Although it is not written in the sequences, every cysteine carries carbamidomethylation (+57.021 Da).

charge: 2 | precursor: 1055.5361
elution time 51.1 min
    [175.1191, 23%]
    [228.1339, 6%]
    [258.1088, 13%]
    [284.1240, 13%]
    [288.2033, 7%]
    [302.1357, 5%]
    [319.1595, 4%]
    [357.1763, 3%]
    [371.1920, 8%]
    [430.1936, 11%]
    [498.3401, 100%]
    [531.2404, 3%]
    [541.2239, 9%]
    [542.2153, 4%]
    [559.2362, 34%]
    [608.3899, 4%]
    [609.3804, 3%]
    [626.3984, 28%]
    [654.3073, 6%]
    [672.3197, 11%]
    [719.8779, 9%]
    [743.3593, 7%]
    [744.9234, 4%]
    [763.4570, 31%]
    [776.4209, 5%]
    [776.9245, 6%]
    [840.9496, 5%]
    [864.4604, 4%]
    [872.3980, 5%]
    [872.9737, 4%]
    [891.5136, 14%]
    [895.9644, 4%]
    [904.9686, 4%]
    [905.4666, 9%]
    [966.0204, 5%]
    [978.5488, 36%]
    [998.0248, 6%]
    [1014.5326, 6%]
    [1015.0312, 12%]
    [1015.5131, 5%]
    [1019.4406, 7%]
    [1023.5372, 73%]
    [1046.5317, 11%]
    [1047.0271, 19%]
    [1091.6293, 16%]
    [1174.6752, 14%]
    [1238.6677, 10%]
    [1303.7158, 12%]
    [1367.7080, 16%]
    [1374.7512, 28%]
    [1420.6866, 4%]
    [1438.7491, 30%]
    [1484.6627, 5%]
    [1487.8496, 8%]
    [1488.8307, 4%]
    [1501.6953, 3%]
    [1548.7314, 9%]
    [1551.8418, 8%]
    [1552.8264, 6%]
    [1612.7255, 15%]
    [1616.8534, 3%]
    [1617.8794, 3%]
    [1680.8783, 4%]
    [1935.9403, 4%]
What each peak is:
y1 +R 175.1191
y2 +I 288.2033
y4 +PI 498.3401
y5 +Q 626.3984
y6 +H 763.4570
y7 +Q 891.5136
y8 +S 978.5488
y9 +L 1091.6293
y10 +M[+15.9949] 1238.6677
y11 +E 1367.7080
y12 +A 1438.7491
y12^2 719.8779
y13 +I 1551.8418
y13^2 776.4209
y14 +E 1680.8783
y14^2 840.9496
y15^2 +Q 904.9686
y17^2 +SV 998.0248
b3 +DSV 302.1357
b4 +Q 430.1936
b5 +E 559.2362
b6 +I 672.3197
b7 +A 743.3593
b8 +E 872.3980
b9 +M[+15.9949] 1019.4406
b13 1484.6627
b14 +Q 1612.7255
b17 +PII 1935.9403
y5-17 609.3804
y10-64 1174.6752
y11-64 1303.7158
y12-64 1374.7512
y15-64^2 872.9737
y15-18^2 895.9644
y17-64^2 966.0204
b3-18 284.1240
b5-18 541.2239
b5-17 542.2153
b6-18 654.3073
b14-64 1548.7314
a5 531.2404
p-64^2 1023.5372
p-18^2 1046.5317
p-17^2 1047.0271
int(VQ) 228.1339
int(QE) 258.1088
int(VQE) 357.1763
int(QEI) 371.1920
y13^2+i 776.9245
First choice: DSVQEIAEM[+15.9949]LSQHQPIIR
Probability: 0.99
Next best: none close
Molecular formula: C89H148N26O31S
Explained intensity: 90%
Backbone bonds with an ion: 15 of 17

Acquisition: Sample from Homo sapiens. The peptides result from digestion with trypsin. The spectra were recorded with HCD fragmentation.